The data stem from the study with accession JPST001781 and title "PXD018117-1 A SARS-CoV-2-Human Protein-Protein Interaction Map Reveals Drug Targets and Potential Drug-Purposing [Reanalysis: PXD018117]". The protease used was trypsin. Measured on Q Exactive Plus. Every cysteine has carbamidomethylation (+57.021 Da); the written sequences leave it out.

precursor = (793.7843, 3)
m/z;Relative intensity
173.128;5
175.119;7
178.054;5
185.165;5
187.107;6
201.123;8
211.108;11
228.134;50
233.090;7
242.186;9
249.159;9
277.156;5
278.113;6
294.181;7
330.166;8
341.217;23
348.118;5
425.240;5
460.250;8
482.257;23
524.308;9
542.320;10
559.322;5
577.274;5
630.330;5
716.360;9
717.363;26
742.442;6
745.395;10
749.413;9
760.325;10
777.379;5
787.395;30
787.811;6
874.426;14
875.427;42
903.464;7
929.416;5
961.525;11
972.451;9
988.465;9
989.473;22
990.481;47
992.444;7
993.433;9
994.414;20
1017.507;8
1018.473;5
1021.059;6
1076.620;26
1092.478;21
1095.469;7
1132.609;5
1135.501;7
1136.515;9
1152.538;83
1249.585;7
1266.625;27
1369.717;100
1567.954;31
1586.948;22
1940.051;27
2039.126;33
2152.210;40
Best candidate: VQLVETVIKPALANGTWVIGDR
Match probability: 0.99
Formula: C108H179N29O31 | Theoretical neutral mass: 2378.3322 Da | Precursor mass error: -0.5 ppm | Share of listed intensity explained: 37% | Bonds covered: 11 of 21 | Order not fixed by the main ion series: V1-Q2, E5-I8, P10-A13, G15-T16, I19-D21
What each peak is: y13 at 1369.717, b2 at 228.134, y20 at 2152.210, y19 at 2039.126, y18 at 1940.051, y20(2+) at 1076.620, b3 at 341.217, y18-H2O(2+) at 961.525, b2-NH3 at 211.108, y6 at 745.395, y14(2+) at 749.413, y9 at 1017.507, y4 at 460.250, internal VET at 330.166, y1 at 175.119, y8 at 903.464, y5 at 559.322